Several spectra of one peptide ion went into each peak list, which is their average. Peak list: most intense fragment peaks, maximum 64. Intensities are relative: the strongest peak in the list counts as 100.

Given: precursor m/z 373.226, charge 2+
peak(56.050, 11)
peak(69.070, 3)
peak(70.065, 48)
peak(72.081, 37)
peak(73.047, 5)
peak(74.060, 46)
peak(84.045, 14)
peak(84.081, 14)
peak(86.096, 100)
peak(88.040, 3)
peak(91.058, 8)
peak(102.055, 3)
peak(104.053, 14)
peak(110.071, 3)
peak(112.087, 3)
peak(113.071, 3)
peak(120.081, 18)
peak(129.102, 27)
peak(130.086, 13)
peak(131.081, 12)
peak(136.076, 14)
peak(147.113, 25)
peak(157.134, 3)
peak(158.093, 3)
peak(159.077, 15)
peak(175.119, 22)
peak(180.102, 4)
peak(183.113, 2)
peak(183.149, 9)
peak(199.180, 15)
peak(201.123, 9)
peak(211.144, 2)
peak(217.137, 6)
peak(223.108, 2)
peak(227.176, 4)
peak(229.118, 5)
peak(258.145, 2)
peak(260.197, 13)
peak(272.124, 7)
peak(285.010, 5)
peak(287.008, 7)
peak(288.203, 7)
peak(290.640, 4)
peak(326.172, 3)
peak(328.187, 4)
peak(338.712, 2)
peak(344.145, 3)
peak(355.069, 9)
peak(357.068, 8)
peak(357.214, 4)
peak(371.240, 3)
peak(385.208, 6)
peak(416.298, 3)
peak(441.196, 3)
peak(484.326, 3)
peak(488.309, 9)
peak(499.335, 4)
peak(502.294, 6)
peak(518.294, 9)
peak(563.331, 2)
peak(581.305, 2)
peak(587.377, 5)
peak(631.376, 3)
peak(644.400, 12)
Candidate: TGVDIIK
Reliability: 0.60
Other contenders: TGVDLIK, 0.35
Mass alone cannot separate the I and L versions.
Fragment annotation under the best match:
mz,ion
86.096,immonium L/I
74.060,a1
72.081,immonium V
129.102,y1-H2O
147.113,y1
159.077,b2
199.180,II-CO internal
84.081,immonium K-NH3
260.197,y2
130.086,y1-NH3
644.400,y6
131.081,a2
488.309,y4
201.123,DI-CO internal
272.124,GVD internal
385.208,GVDI internal
229.118,DI internal
587.377,y5
328.187,VDI internal
227.176,II internal
88.040,immonium D
258.145,b3

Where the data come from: Species of origin: Escherichia coli. Spectra were acquired by HCD fragmentation.